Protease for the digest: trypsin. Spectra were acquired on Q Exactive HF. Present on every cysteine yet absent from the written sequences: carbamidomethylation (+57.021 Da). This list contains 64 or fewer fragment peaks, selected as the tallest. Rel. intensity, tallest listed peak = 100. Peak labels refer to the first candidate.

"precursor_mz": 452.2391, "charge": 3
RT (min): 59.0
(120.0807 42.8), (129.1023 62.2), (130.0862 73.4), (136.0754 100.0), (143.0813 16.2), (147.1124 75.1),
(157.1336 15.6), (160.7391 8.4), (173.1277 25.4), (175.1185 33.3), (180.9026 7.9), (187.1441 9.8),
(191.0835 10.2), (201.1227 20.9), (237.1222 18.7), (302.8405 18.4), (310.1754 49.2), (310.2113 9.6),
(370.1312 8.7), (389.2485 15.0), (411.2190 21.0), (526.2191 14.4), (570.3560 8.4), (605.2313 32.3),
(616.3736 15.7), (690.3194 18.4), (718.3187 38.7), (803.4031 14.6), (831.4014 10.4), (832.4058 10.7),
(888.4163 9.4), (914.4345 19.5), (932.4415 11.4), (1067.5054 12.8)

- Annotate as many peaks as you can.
  129.10 y1-H2O | 130.09 y1-NH3 | 136.08 Imm-Y | 147.11 y1 | 173.13 a2 | 201.12 b2 | 310.18 y2 | 411.22 y3 | 690.32 a6 | 718.32 b6 | 803.40 a7 | 831.40 b7 | 832.41 b7 M+1

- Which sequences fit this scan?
  - LSMDRDIITYK (high, 99%)

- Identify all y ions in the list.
  y1, y2 and y3.

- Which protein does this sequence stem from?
  Periplasmic oligopeptide-binding protein OppA (oppA, B4EXB0, Proteus mirabilis), residues 322 to 332.

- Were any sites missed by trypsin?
  The number of missed sites is 1: after R5.

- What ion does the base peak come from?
  The identity of the m/z 136.0754 peak is Imm-Y: the immonium ion of tyrosine.